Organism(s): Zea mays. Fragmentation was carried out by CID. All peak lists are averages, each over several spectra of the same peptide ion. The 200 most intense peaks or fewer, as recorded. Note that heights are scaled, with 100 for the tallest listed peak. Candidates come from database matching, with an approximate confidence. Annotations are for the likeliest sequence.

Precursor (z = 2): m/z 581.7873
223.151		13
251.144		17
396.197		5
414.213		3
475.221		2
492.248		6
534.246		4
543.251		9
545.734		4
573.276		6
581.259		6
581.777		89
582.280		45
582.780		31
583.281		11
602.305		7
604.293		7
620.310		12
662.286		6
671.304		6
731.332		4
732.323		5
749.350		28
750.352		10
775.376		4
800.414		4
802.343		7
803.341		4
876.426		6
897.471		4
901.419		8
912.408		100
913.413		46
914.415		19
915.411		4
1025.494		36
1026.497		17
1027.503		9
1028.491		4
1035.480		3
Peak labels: 492.248 = y4, 620.310 = y5, 749.350 = y6, 912.408 = y7, 1025.494 = y8, 251.144 = b2, 414.213 = b3, 543.251 = b4, 671.304 = b5, 802.343 = b6, 901.419 = b7, 475.221 = y4-NH3, 602.305 = y5-H2O, 731.332 = y6-H2O, 732.323 = y6-NH3, 396.197 = b3-H2O, 223.151 = a2, 573.276 = p-NH3^2, 581.777 = p^2, 534.246 = internal LYEQ, 582.280 = p^2+i, 582.780 = p^2+2i, 583.281 = p^2+3i, 750.352 = y6+i, 803.341 = b6+i, 913.413 = y7+i, 914.415 = y7+2i, 915.411 = y7+3i, 1026.497 = y8+i, 1027.503 = y8+2i, 1028.491 = y8+3i
Sequences that fit: {"HLYEQMVSR": "almost certain, 99%"}
Bonds covered: 7 of 8 | Order taken from the database: S8-R9